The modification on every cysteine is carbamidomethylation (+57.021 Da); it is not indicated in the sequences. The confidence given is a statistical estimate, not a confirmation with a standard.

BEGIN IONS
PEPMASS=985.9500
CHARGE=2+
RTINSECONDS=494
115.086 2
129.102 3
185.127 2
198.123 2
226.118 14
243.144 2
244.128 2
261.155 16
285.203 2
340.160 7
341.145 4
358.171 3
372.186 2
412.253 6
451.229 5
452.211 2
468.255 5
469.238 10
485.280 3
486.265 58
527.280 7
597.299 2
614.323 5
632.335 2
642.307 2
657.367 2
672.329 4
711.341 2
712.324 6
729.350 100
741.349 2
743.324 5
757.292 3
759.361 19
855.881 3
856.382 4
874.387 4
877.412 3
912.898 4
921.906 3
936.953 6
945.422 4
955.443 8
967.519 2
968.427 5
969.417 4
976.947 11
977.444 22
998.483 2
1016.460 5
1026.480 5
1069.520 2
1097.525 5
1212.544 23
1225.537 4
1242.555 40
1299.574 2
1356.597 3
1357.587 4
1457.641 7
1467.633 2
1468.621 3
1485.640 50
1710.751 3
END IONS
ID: RKAEEDPEAADSGEPQNK - high
Modified residues: none
Chemical formula: C79H127N25O34
Calculated mass: 1969.8977 Da
Intensity explained: 89%
Bonds covered: 13 of 17
Taxon: Homo sapiens
Residues the ladder does not order: R1-K2, A3-E4, P7-E8, P15-Q16
Identified fragments: 261.155 [y2], 486.265 [y4], 672.329 [y6], 759.361 [y7], 874.387 [y8], 945.422 [y9], 1016.460 [y10], 1242.555 [y12], 1357.587 [y13], 285.203 [b2], 485.280 [b4], 614.323 [b5], 729.350 [b6], 955.443 [b8], 1026.480 [b9], 1097.525 [b10], 1212.544 [b11], 1299.574 [b12], 1356.597 [b13], 1485.640 [b14], 743.324 [b14^2], 1710.751 [b16], 855.881 [b16^2], 912.898 [b17^2], 129.102 [y1-H2O], 243.144 [y2-H2O], 244.128 [y2-NH3], 372.186 [y3-NH3], 469.238 [y4-NH3], 741.349 [y7-H2O], 856.382 [y8-H2O], 1225.537 [y12-NH3], 468.255 [b4-NH3], 597.299 [b5-NH3], 711.341 [b6-H2O], 712.324 [b6-NH3], 1467.633 [b14-H2O], 1468.621 [b14-NH3], 998.483 [a9], 1069.520 [a10], 1457.641 [a14], 976.947 [p-H2O^2], 977.444 [p-NH3^2], 198.123 [int PQ-CO], 226.118 [int PQ], 340.160 [int PQN]

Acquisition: The material is from Homo sapiens. Digestion was done with trypsin. Spectra were acquired by HCD fragmentation.